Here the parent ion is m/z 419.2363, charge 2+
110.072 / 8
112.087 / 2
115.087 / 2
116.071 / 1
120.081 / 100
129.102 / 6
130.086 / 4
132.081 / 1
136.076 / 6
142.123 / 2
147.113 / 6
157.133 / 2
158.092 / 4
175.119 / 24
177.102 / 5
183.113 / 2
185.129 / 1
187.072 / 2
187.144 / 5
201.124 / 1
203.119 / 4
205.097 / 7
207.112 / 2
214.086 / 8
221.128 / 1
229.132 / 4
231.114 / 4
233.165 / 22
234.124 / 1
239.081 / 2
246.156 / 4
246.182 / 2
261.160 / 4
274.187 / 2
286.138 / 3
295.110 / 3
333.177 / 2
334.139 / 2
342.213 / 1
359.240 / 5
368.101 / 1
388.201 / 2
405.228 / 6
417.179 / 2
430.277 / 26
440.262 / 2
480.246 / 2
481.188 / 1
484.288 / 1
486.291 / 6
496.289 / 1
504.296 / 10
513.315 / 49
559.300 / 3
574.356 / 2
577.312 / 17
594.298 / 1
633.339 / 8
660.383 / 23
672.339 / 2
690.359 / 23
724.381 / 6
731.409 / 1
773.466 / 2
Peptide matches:
1. LFM(ox)AIAR (firm)
Modifications: oxidation on M3
Elemental formula: C38H64N10O9S
Calculated monoisotopic mass: 836.4578 Da
Share of listed intensity explained: 64%
Bond coverage: 6 of 6
Measured neutral mass: 836.458 Da
Residues whose order the peaks leave open: none
What each peak is: 112.087 = imm. R-NH3 | 120.081 = imm. F | 157.133 = int. AI-CO | 158.092 = y1-NH3 | 175.119 = y1 | 185.129 = int. AI | 229.132 = y2-NH3 | 233.165 = a2 | 246.156 = y2 | 261.160 = b2 | 295.110 = int. FM(ox) | 342.213 = y3-NH3 | 359.240 = y3 | 430.277 = y4 | 513.315 = y5-CH4SO | 577.312 = y5 | 660.383 = y6-CH4SO | 724.381 = y6

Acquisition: Species in the dataset: Spodoptera frugiperda and Trichoplusia ni. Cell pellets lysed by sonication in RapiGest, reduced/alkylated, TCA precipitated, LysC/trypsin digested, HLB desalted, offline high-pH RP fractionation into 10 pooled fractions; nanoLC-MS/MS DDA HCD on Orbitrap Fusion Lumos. Experimental condition: strain: Sf21; material: cells; extract: tryptic peptides, high pH reversed-phase prefractionated; method: MaxQuant Andromeda peak list, HCD FTMS. Proteolytic enzyme: trypsin. Where isotope peaks gave a fragment's charge, it was converted to its singly charged m/z.